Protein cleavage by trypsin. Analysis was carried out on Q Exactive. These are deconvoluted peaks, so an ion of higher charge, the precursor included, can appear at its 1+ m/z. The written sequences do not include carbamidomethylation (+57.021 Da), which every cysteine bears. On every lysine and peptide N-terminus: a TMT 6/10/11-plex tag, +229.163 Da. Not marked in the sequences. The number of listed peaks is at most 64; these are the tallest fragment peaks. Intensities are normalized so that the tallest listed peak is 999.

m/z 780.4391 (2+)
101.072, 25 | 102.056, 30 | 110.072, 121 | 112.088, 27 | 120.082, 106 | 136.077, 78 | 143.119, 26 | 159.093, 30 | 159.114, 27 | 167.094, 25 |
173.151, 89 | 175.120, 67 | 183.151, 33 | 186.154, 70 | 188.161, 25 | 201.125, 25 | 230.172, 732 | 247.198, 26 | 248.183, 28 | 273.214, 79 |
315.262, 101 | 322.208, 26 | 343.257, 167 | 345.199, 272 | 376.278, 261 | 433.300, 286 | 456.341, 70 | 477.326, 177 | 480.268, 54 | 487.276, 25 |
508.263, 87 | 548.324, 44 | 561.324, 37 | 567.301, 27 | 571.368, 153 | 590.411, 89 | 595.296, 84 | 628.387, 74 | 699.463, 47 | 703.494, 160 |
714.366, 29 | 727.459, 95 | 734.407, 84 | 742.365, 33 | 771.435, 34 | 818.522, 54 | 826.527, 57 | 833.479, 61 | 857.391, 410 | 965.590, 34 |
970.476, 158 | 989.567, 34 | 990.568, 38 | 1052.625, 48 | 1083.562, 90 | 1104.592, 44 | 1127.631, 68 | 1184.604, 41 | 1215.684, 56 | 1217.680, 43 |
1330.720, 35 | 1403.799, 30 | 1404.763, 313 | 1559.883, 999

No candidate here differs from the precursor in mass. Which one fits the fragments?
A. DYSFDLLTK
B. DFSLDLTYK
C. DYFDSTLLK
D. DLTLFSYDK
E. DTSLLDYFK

Best fit: A

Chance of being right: 99%
Peak annotations:
immonium F 120.08
immonium Y 136.08
intact tag 230.17
b1 345.20
y1 376.28
y2 477.33
a2 480.27
b2 508.26
a3 567.30
y3 590.41
b3 595.30
y4 703.49
a4 714.37
b4 742.37
parent-H2O++ 771.44
y5 818.52
b5 857.39
y6 965.59
b6 970.48
y7 1052.63
b7 1083.56
b8 1184.60
y8 1215.68
parent 1559.88